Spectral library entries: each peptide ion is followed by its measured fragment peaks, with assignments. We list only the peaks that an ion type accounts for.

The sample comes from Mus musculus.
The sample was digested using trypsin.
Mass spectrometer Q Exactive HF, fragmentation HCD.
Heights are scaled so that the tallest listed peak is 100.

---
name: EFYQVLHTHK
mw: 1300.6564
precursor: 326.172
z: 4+
mzs: [101.071,102.055,110.072,120.081,129.103,130.087,136.076,147.113,185.165,213.159,239.114,249.123,252.638,259.108,261.643,266.161,277.118,284.172,309.179,318.185,367.209,367.720,385.220,423.233,504.266,522.281]
intensities: [5,2,20,60,24,15,100,20,8,2,11,8,15,2,13,5,5,6,7,15,2,6,10,18,4,10]
label: ["Imm-Q","a1","Imm-H","Imm-F","y1-H2O","y1-NH3","Imm-Y","y1","internal-VL-CO","internal-VL","internal-HT","a2","y4-H2O^2","b2-H2O","y4^2","y2-H2O","b2","y2","y5-H2O^2","y5^2","y3-H2O","y6^2","y3","y7-NH3^2","y4-H2O","y4"]
ID confidence: confident, 99%